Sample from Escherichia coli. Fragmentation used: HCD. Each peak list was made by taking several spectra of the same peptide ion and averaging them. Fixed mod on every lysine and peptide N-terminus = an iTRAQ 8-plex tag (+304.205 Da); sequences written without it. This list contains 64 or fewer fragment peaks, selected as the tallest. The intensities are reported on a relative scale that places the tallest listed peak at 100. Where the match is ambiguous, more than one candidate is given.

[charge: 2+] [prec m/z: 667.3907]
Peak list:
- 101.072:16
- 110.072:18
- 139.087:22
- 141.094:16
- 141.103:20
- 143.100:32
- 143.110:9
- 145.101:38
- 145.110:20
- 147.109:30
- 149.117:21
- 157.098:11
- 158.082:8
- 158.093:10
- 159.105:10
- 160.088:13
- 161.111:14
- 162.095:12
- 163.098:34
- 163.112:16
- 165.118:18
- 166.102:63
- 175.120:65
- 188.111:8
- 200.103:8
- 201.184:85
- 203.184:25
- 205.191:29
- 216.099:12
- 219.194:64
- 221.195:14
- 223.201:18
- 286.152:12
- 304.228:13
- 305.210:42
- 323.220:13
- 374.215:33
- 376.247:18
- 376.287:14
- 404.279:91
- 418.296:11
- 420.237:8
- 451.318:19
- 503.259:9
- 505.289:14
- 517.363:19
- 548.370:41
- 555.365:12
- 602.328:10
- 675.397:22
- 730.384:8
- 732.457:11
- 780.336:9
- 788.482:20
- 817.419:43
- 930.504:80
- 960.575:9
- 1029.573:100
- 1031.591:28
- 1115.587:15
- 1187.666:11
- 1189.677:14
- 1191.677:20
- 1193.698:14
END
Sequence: VISQVEAQR
Match probability: 99%
Could also be: none found
Modifications: only the fixed ones
Molecular formula: C50[13C]7H100N17[15N]O18
Backbone bonds with an ion: 7 of 8
Fragment matches: 101.072 Imm-Q; 158.093 y1-NH3; 175.120 y1; 286.152 y2-NH3; 305.210 whole tag; 374.215 y3; 376.287 a1; 404.279 b1; 503.259 y4; 517.363 b2; 602.328 y5; 730.384 y6; 732.457 b4; 817.419 y7; 930.504 y8; 960.575 b6